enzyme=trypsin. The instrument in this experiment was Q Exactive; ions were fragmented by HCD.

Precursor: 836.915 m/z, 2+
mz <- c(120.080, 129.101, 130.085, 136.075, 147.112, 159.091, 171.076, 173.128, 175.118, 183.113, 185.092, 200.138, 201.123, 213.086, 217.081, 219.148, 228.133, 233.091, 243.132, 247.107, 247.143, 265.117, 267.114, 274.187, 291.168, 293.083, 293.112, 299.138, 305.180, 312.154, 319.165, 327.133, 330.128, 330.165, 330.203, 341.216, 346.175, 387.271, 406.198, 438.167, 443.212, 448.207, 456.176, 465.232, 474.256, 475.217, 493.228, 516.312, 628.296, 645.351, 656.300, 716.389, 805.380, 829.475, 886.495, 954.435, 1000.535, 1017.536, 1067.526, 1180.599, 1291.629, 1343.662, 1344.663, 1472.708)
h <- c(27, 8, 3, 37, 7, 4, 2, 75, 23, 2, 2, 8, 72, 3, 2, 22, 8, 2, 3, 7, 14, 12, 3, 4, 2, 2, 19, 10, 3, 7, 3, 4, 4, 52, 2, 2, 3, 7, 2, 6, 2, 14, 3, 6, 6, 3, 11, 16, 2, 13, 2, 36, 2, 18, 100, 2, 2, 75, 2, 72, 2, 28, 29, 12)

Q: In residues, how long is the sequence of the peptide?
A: A total of 14 residues.

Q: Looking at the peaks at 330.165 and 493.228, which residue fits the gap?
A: Subtraction gives 163.063, which matches the residue mass of tyrosine (Y) (163.063).

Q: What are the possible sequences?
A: SLEYYMGLAEELVR (prob. 99%)

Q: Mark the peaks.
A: 886.495 -> y8 | 173.128 -> a2 | 1017.536 -> y9 | 201.123 -> b2 | 1180.599 -> y10 | 330.165 -> b3 | 136.075 -> imm(Y) | 716.389 -> y6 | 1344.663 -> y11 13C | 1343.662 -> y11 | 175.118 -> y1 | 293.112 -> int(EY) | 829.475 -> y7 | 516.312 -> y4 | 645.351 -> y5 | 1472.708 -> y12 | 265.117 -> int(EY-CO) | 493.228 -> b4 | 299.138 -> int(YY-CO) | 312.154 -> b3-H2O | 387.271 -> y3 | 465.232 -> a4 | 438.167 -> int(EYY-H2O) | 330.128 -> int(AEE) | 274.187 -> y2 | 327.133 -> int(YY) | 475.217 -> b4-H2O | 243.132 -> int(LE) | 456.176 -> int(EYY) | 406.198 -> int(LEY) | 183.113 -> b2-H2O | 443.212 -> int(LAEE)

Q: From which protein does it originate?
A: Pyruvate carboxylase, mitochondrial (Pc, Q05920), residues 719 to 732; the same sequence is also encoded elsewhere (other genes: 1).

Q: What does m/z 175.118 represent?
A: m/z 175.118 is assigned as y1, that is, the last residue (R), charge 1+.